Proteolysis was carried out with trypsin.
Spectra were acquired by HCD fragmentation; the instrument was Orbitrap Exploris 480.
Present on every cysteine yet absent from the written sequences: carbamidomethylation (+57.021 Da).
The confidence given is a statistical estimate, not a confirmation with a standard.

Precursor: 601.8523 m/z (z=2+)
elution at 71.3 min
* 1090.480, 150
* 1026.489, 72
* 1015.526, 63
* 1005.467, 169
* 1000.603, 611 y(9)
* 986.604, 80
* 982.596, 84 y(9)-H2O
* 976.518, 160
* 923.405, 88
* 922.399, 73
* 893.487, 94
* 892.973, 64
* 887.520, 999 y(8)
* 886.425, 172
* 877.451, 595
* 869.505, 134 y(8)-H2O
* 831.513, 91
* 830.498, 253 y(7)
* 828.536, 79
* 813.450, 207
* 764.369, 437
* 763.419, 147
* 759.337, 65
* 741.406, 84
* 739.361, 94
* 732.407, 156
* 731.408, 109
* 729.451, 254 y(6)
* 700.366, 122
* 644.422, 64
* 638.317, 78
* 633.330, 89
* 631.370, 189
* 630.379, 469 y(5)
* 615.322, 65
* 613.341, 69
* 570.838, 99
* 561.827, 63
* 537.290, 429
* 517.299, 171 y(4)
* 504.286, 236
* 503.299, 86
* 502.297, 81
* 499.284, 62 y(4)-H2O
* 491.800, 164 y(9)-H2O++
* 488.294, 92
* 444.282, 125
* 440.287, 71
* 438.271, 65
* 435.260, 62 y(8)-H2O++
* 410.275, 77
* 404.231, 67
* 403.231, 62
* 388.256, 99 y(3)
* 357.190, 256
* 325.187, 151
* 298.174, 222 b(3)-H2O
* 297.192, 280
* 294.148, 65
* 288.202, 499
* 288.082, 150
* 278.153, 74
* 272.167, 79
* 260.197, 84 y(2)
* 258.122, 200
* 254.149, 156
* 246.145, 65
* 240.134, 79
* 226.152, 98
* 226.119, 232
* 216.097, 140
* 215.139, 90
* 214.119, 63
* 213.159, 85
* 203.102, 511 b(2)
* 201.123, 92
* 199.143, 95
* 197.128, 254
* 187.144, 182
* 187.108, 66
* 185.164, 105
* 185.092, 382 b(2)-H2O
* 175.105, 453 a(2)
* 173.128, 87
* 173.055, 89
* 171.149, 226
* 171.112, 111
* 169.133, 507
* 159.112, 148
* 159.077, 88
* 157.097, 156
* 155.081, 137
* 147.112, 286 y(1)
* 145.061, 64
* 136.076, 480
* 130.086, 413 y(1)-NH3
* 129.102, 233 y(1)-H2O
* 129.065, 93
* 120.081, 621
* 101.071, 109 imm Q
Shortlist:
1. TTLGTVIEQIK (99%)
Modifications: none; Elemental formula: C53H95N13O18; Precursor error: -1.5 ppm; Share of listed intensity explained: 34%; Cleavages seen: 9 of 10; Order not fixed by the main ion series: none
Apparently also in the isolation window: AGPVLMEPIM[+15.9949]K, charge 2, m/z 601.32; its peaks: b(2) 129.065, b(3) 226.119, y(2) 294.148, b(4) 325.187, b(5) 438.271, y(4) 504.286, y(5) 633.330, y(6) 764.369, y(7) 877.451, y(8) 976.518